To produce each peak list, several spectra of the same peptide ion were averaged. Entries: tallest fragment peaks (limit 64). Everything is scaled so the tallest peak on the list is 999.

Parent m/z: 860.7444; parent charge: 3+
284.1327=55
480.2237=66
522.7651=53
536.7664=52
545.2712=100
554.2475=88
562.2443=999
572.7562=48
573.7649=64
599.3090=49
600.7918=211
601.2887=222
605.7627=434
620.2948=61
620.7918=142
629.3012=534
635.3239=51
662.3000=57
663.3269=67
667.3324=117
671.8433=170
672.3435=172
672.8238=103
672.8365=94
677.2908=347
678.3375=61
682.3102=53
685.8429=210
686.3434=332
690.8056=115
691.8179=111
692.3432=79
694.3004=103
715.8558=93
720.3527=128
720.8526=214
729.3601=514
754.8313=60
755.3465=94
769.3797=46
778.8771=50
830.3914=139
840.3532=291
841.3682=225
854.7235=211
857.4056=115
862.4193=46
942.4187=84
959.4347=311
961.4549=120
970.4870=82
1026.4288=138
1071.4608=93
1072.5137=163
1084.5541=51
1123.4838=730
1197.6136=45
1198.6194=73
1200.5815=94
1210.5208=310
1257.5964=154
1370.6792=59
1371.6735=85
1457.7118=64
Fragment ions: y5 = 677.2908; y6 = 840.3532; y7 = 1026.4288; y8 = 1123.4838; y8++ = 562.2443; y9 = 1210.5208; y9++ = 605.7627; y10++ = 662.3000; y11++ = 690.8056; y12++ = 754.8313; b5 = 554.2475; b6 = 667.3324; b7 = 830.3914; b8 = 959.4347; b8++ = 480.2237; b9 = 1072.5137; b9++ = 536.7664; b10 = 1200.5815; b10++ = 600.7918; b11 = 1257.5964; b11++ = 629.3012; b12 = 1370.6792; b12++ = 685.8429; b13 = 1457.7118; b13++ = 729.3601; y11-NH3++ = 682.3102; b11-H2O++ = 620.2948; b11-NH3++ = 620.7918; b13-H2O++ = 720.3527; b13-NH3++ = 720.8526; b14-NH3++ = 769.3797; b15-NH3++ = 862.4193; parent-H2O+++ = 854.7235; PW internal = 284.1327; b10++ isotope = 601.2887; b12++ isotope = 686.3434; y6 isotope = 841.3682; b12 isotope = 1371.6735
Rank 1: TSLHDLYELQGLSPWYDNLC[Carbamidomethyl]R
Match confidence: very high
Alternatives: none found
PTMs: carbamidomethylation on C20; Elemental formula: C115H170N30O36S; Theoretical neutral mass: 2579.2115 Da; Intensity explained: 78%; Order not shown by the fragments: T1-D5, D17-R21

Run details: Species sampled: Zea mays. Precursors were fragmented using CID.